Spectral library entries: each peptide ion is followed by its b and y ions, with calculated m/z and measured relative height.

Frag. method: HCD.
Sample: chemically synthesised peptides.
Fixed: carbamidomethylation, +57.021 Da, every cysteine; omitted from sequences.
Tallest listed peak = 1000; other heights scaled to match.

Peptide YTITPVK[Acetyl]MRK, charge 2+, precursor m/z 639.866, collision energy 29
1115.661 40 y9
1014.613 210 y8
901.529 440 y7
800.481 1000 y6
703.428 30 y5
604.360 50 y4
558.334 100 y9²⁺
507.810 160 y8²⁺
479.250 130 b4
451.268 260 y7²⁺
434.254 30 y3
400.744 280 y6²⁺
378.202 40 b3
265.118 250 b2
147.113 20 y1

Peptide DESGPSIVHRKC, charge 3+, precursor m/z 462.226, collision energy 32
996.541 20 y8
899.488 100 y7
812.456 120 y6
699.372 560 y5
635.322 20 y11²⁺
600.303 380 y4
570.801 1000 y10²⁺
527.285 410 y9²⁺
498.774 510 y8²⁺
463.245 110 y3
450.248 140 y7²⁺
406.732 70 y6²⁺
350.190 150 y5²⁺
332.109 20 b3
307.143 50 y2
300.655 70 y4²⁺
245.077 360 b2
179.048 80 y1

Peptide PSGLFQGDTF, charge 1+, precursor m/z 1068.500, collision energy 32
903.421 110 b9
802.373 480 b8
714.309 160 y6
687.346 140 b7
630.325 410 b6
567.241 240 y5
502.266 570 b5
355.198 1000 b4
267.134 90 y2
242.114 710 b3
185.092 90 b2

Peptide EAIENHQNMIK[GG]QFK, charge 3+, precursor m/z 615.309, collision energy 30
1287.663 30 y9
1150.604 130 y8
1067.458 30 b9
1022.545 150 y7
936.417 40 b8
908.502 160 y6
857.938 160 y13²⁺
849.407 60 b13²⁺
822.420 680 y12²⁺
777.462 490 y5
765.878 740 y11²⁺
701.356 500 y10²⁺
694.315 30 b6
664.378 1000 y4
644.335 390 y9²⁺
534.232 20 b9²⁺
468.712 20 b8²⁺
454.755 60 y6²⁺
422.240 220 y3
389.235 50 y5²⁺
332.692 30 y4²⁺
314.171 50 b3
294.181 280 y2
201.087 300 b2
147.113 230 y1

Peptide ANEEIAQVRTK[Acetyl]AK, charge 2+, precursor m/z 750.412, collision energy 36
1353.712 30 b12
1314.738 130 y11
1185.695 220 y10
1056.652 420 y9
943.568 1000 y8
872.531 270 y7
744.473 190 y6
714.894 30 y12²⁺
657.872 60 y11²⁺
645.404 150 y5
557.257 60 b5
528.830 80 y9²⁺
489.303 30 y4
472.288 60 y8²⁺
444.173 260 b4
388.255 30 y3
315.130 250 b3
218.150 60 y2
186.087 360 b2
147.113 80 y1

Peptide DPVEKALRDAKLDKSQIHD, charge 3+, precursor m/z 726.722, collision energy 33
1223.674 35 b11
1024.542 82 b9
983.539 223 y17²⁺
955.484 165 y8
954.531 118 b17²⁺
934.005 518 y16²⁺
909.515 129 b8
897.989 118 b16²⁺
869.484 282 y15²⁺
842.400 165 y7
833.960 35 b15²⁺
805.436 271 y14²⁺
790.444 47 b14²⁺
769.918 71 y13²⁺
727.373 635 y6
726.396 459 b13²⁺
713.376 59 y12²⁺
668.883 141 b12²⁺
612.341 129 b11²⁺
599.278 129 y5
577.812 141 y10²⁺
548.293 35 b10²⁺
542.293 24 y9²⁺
512.246 35 y4
478.246 35 y8²⁺
455.261 47 b8²⁺
441.198 165 b4
384.188 141 y3
364.190 24 y6²⁺
312.155 223 b3
271.104 1000 y2
213.087 282 b2
134.045 47 y1

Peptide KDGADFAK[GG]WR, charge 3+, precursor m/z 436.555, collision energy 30
936.469 50 y6
821.442 60 y5
705.320 140 b7
674.373 460 y4
634.283 450 b6
603.336 960 y3
567.272 20 b9²⁺
487.215 690 b5
411.224 30 y5²⁺
372.188 80 b4
361.198 1000 y2
337.690 50 y4²⁺
302.172 50 y3²⁺
244.129 80 b2
175.119 260 y1

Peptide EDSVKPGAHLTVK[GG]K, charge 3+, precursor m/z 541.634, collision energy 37
1064.621 320 y9
967.568 60 y8
921.442 50 b9
910.547 40 y7
839.510 100 y6
784.384 120 b8
747.425 20 y13²⁺
702.451 440 y5
689.912 40 y12²⁺
656.325 20 b6
596.862 380 y10²⁺
589.367 780 y4
532.814 990 y9²⁺
517.767 20 b10²⁺
488.319 320 y3
484.288 120 y8²⁺
461.225 140 b9²⁺
455.777 70 y7²⁺
431.177 30 b4
420.259 210 y6²⁺
389.251 1000 y2
332.109 230 b3
245.077 320 b2
147.113 290 y1

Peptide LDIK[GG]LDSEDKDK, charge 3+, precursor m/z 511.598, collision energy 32
1191.585 120 y9
949.447 850 y8
836.363 750 y7
812.451 40 b6
721.336 580 y6
710.352 800 y11²⁺
697.424 30 b5
652.838 740 y10²⁺
634.304 160 y5
596.296 1000 y9²⁺
584.340 230 b4
505.262 330 y4
475.227 120 y8²⁺
418.685 90 y7²⁺
390.235 210 y3
361.172 260 y6²⁺
342.202 40 b3
317.656 10 y5²⁺
292.674 30 b4²⁺
262.140 230 y2
253.134 90 y4²⁺
229.118 560 b2
147.113 150 y1

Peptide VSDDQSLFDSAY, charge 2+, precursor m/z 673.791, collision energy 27
1165.501 40 b11
1094.464 50 b10
1007.432 100 b9
892.405 60 b8
745.336 240 b7
632.252 80 b6
602.246 90 y5
545.220 120 b5
455.177 40 y4
417.162 30 b4
340.150 80 y3
253.118 210 y2
187.108 50 b2
182.081 1000 y1

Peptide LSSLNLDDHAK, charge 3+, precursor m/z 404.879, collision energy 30
925.474 140 y8
812.390 1000 y7
698.347 560 y6
585.263 610 y5
550.273 40 y10²⁺
515.282 50 b5
506.757 80 y9²⁺
498.243 50 b9²⁺
470.236 270 y4
463.241 100 y8²⁺
406.698 90 y7²⁺
355.209 340 y3
349.677 50 y6²⁺
288.155 60 b3
235.622 40 y4²⁺
218.150 140 y2
201.123 380 b2
147.113 80 y1

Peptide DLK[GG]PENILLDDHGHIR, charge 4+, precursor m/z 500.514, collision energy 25
1037.563 10 b8
962.480 30 y8
924.479 90 b7
849.396 60 y7
811.394 210 b6
764.897 50 y13²⁺
734.369 30 y6
716.371 40 y12²⁺
697.352 50 b5
651.849 120 y11²⁺
619.342 40 y5
594.828 150 y10²⁺
590.980 340 y14³⁺
538.286 1000 y9²⁺
510.267 290 y13³⁺
481.744 700 y8²⁺
471.256 250 b3
462.743 40 b7²⁺
425.262 10 y3
425.202 150 y7²⁺
406.201 40 b6²⁺
396.888 20 y10³⁺
367.688 90 y6²⁺
359.193 60 y9³⁺
321.498 20 y8³⁺
310.175 80 y5²⁺
288.203 20 y2
229.118 80 b2
175.119 30 y1